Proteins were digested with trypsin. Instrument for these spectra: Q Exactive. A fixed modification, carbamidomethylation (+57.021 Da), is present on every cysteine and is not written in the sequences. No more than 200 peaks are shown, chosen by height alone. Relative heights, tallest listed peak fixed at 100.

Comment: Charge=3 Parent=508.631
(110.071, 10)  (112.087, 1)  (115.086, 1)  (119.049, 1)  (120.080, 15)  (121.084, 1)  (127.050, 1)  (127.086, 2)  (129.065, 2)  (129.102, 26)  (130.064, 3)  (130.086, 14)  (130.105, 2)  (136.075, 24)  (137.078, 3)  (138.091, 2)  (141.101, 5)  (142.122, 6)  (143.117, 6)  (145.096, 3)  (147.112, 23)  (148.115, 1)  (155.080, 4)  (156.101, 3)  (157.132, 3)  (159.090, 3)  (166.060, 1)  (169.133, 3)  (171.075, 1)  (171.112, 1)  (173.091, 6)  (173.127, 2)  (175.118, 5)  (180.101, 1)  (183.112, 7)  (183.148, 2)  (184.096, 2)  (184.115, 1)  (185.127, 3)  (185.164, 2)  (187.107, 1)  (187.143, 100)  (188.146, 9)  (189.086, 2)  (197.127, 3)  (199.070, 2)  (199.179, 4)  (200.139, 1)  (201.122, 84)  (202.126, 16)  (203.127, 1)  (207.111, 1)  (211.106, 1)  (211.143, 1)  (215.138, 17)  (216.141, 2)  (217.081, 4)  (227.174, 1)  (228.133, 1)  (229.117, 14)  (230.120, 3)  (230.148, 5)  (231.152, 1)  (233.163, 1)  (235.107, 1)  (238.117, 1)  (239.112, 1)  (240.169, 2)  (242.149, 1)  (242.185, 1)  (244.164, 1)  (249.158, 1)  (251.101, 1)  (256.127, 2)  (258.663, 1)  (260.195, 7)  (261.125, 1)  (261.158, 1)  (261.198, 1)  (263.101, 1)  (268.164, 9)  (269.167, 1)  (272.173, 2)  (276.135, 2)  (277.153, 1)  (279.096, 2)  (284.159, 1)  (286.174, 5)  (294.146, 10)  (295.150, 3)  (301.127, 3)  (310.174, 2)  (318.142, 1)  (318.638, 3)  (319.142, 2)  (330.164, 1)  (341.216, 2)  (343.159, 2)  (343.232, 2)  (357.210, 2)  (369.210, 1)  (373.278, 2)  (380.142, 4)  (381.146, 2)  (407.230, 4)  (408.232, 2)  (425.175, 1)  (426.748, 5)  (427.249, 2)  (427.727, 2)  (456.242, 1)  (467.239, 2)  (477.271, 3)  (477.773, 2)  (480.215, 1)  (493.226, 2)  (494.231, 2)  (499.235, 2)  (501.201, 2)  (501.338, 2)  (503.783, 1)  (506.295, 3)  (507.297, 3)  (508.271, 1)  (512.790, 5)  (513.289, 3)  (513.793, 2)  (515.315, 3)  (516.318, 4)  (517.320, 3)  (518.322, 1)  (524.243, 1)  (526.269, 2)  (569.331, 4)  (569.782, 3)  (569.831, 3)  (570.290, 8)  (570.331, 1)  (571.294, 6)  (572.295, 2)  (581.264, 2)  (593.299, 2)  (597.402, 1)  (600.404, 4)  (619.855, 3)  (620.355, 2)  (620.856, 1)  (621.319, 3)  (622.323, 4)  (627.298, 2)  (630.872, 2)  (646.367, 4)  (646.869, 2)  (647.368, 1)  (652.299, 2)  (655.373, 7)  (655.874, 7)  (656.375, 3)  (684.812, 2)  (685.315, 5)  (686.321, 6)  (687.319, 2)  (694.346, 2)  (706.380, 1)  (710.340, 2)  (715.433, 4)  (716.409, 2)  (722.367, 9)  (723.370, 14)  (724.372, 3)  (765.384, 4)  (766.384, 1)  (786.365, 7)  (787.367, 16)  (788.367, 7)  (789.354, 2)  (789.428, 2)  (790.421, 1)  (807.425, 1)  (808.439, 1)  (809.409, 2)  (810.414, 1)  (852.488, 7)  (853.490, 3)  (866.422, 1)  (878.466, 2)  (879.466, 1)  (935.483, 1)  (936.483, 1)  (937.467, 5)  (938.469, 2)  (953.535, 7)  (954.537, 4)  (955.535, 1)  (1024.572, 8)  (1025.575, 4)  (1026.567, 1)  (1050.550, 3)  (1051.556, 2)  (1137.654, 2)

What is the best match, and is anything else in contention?
TIATIATHDVQLLK, 99%

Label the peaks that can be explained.
147.112 is y(1), 260.195 is y(2), 373.278 is y(3), 187.143 is y(3)^2, 501.338 is y(4), 600.404 is y(5), 715.433 is y(6), 852.488 is y(7), 426.748 is y(7)^2, 953.535 is y(8), 477.271 is y(8)^2, 1024.572 is y(9), 512.790 is y(9)^2, 1137.654 is y(10), 569.331 is y(10)^2, 619.855 is y(11)^2, 655.373 is y(12)^2, 215.138 is b(2), 286.174 is b(3), 129.102 is y(1)-H2O, 130.086 is y(1)-NH3, 242.185 is y(2)-H2O, 503.783 is y(9)-H2O^2, 646.367 is y(12)-H2O^2, 197.127 is b(2)-H2O, 268.164 is b(3)-H2O, 369.210 is b(4)-H2O, 341.216 is internal-VQL, 343.159 is internal-DVQ, 357.210 is internal-ATIA, 425.175 is internal-ATHD, 456.242 is internal-DVQL, 480.215 is internal-HDVQ, 110.071 is imm. H, 130.105 is y(1)-H2O 13C, 148.115 is y(1) 13C, 216.141 is b(2) 13C, 261.198 is y(2) 13C, 269.167 is b(3)-H2O 13C, 427.249 is y(7)^2 13C, 477.773 is y(8)^2 13C, 513.289 is y(9)^2 13C, 513.793 is y(9)^2 13C2, 569.831 is y(10)^2 13C, 570.331 is y(10)^2 13C2, 620.355 is y(11)^2 13C, 620.856 is y(11)^2 13C2, 646.869 is y(12)-H2O^2 13C, 647.368 is y(12)-H2O^2 13C2, 655.874 is y(12)^2 13C, 656.375 is y(12)^2 13C2, 853.490 is y(7) 13C, 954.537 is y(8) 13C, 955.535 is y(8) 13C2, 1025.575 is y(9) 13C

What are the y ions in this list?
y1, y2, y3, y4, y5, y6, y7, y8, y9, y10, y11 and y12.